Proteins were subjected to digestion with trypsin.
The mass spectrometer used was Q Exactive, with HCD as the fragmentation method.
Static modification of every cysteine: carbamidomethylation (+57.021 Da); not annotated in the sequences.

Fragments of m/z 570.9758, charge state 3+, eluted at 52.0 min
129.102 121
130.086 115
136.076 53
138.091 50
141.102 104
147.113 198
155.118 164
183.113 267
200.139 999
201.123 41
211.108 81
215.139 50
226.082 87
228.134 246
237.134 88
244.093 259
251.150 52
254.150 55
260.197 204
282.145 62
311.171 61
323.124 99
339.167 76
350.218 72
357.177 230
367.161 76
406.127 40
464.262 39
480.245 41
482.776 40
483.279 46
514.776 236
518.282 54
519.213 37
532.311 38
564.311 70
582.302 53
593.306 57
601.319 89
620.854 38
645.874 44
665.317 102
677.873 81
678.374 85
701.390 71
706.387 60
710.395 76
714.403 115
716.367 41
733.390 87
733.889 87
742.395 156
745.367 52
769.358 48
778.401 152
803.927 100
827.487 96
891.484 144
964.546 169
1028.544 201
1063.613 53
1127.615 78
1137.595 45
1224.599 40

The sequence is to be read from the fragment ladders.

Precursor record: m/z 570.9758 | charge 3+ | neutral mass 1709.906 Da.

y ladder, starting at 19.018 for water plus a proton, read from the C-terminus:
y1 147.113: +128.095 = K
y2 260.197: +113.084 = L/I
y4 518.282: +258.085 = a gap consistent with E + E
y5 665.317: +147.035 = M(+15.99)
y6 778.401: +113.084 = L/I
y7 891.484: +113.083 = L/I
y8 1028.544: +137.060 = H
y9 1127.615: +99.071 = V
Step from the last y ion to MH+: 583.30 = a gap (residues unknown)

b series, read from the N-terminus, beginning at a proton (1.007):
b2 228.134: +227.127 = tentatively A + R, or L/I + N, or Q + V, order unknown
b3 357.177: +129.043 = E

Given the precursor mass, the b ion at 357.177 and the y ion at 1127.615 break bonds that are 227.13 apart: tentatively A + R, or L/I + N, or Q + V, order unknown

From these steps alone: [gap 227.127]E[gap 227.13]VHLLM[Oxidation][gap 258.085]LK. Mass does not tell L from I, so L stands for either.

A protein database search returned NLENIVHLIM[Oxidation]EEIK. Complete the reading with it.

227.127: NL, 227.127 by calculation
227.13: NI, 227.127 by calculation
258.085: EE, 258.085 by calculation
Peptide mass: 1709.902 Da (calculated).

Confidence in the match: 99%
Fragment annotation:
200.139  a(2)+
244.093  int(EN)
228.134  b(2)+
514.776  y(8)++
357.177  b(3)+
260.197  y(2)+
1028.544  y(8)+
147.113  y(1)+
964.546  y(8)-CH4SO+
742.395  y(12)++
778.401  y(6)+
891.484  y(7)+
129.102  y(1)-H2O+
714.403  y(6)-CH4SO+
130.086  y(1)-NH3+
665.317  y(5)+
827.487  y(7)-CH4SO+
601.319  y(5)-CH4SO+
237.134  int(VH)
226.082  int(EN-H2O)
733.390  y(12)-H2O++
733.889  y(12)-H2O++ iso1
678.374  y(11)++ iso1
211.108  b(2)-NH3+
677.873  y(11)++
1127.615  y(9)+
339.167  b(3)-H2O+
710.395  y(12)-CH4SO++
350.218  int(IVH)
564.311  y(9)++
518.282  y(4)+
1063.613  y(9)-CH4SO+
251.150  int(HL)
483.279  y(8)-CH4SO++ iso1
645.874  y(11)-CH4SO++
482.776  y(8)-CH4SO++
406.127  int(M[Oxidation]EE)
464.262  int(NIVH)
532.311  y(9)-CH4SO++
620.854  y(10)++
519.213  int(IM[Oxidation]EE)